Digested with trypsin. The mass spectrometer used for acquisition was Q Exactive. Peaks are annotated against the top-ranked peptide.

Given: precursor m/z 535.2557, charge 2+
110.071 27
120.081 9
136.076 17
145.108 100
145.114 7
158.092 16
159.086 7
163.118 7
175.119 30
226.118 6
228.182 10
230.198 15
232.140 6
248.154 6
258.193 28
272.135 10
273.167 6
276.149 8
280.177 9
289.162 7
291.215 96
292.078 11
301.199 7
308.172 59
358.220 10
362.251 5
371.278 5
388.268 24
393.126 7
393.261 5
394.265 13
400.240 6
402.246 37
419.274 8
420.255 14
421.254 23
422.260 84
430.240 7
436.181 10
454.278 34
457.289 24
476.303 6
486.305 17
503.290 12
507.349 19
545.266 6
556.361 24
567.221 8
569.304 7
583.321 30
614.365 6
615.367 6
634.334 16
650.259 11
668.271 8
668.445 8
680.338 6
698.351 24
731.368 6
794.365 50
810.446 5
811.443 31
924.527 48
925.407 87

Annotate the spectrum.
{"y1 +R": 175.12, "y2 +G": 232.14, "y3 +G": 289.16, "y4 +L": 402.25, "y5 +T": 503.29, "y6 +M": 634.33, "y7 +C(cam)": 794.37, "b1 +(itraq4)-M": 276.15, "b2 +C(cam)": 436.18, "b3 +M": 567.22, "b4 +T": 668.27, "y1-NH3": 158.09, "y3-NH3": 272.14, "b4-H2O": 650.26, "a1": 248.15, "intact tag": 145.11}

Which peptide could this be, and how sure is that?
1. (itraq4)-MC(cam)MTLGGR	0.99